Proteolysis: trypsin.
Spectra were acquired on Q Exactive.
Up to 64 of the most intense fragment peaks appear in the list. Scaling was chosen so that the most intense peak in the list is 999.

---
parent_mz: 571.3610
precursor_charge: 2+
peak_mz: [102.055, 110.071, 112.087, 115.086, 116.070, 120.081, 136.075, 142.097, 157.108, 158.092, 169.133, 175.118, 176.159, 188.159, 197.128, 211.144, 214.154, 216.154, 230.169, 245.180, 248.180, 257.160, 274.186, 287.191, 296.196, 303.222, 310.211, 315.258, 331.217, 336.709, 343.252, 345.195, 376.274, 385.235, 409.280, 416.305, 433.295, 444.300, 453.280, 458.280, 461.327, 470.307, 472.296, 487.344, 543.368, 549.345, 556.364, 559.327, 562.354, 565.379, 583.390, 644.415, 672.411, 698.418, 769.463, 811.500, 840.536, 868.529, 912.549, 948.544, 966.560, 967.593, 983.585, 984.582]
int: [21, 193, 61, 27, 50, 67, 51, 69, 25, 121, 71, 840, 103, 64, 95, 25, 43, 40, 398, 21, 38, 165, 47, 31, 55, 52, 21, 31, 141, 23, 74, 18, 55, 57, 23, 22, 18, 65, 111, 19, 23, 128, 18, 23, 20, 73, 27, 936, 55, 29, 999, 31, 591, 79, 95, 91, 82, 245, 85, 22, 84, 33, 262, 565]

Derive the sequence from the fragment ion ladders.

The precursor, m/z 571.3610 with charge state 2+, has neutral mass 1140.707 Da.

Starting from water plus a proton (19.018), the y series reads from the C-terminus:
y1 175.118: +156.100 = R
y2 274.186: +99.068 = V
y4 470.307: +196.121 = possibly P + V (order not shown)
y5 583.390: +113.083 = L/I
y6 698.418: +115.028 = D
y7 811.500: +113.082 = L/I
Last y ion to MH+: 330.21 = T with the terminal +229.16

b-ion series, N-terminus onward, starting at 1.007 (a proton):
b1 331.217: +330.210 = T with the terminal +229.16
b2 444.300: +113.083 = L/I
b3 559.327: +115.027 = D
b4 672.411: +113.084 = L/I
b5 769.463: +97.052 = P
b6 868.529: +99.066 = V
b7 967.593: +99.064 = V
From the final b ion to the full peptide (MH+, water subtracted): 156.11 = R

This spectrum was matched to (tmt)-TLDLPVVR, which has a computed mass of 1140.707 Da. The steps do not tell L from I, so the letters chosen there are not shown by the ladders.

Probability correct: 0.99
Annotated peaks: y1 +R at 175.118; y2 +V at 274.186; y4 +PV at 470.307; y5 +L at 583.390; y6 +D at 698.418; y7 +L at 811.500; b1 +(tmt)-T at 331.217; b2 +L at 444.300; b3 +D at 559.327; b4 +L at 672.411; b5 +P at 769.463; b6 +V at 868.529; b7 +V at 967.593; y1-H2O at 157.108; y1-NH3 at 158.092; y2-NH3 at 257.160; y4-NH3 at 453.280; a1 at 303.222; a2 at 416.305; a4 at 644.415; a6 at 840.536; parent-H2O 2+ at 562.354; int(PV-CO) at 169.133; int(PV) at 197.128; int(LP) at 211.144; int(PVV) at 296.196; int(LPV) at 310.211; int(LPVV) at 409.280; imm R-NH3 at 112.087; intact tag at 230.169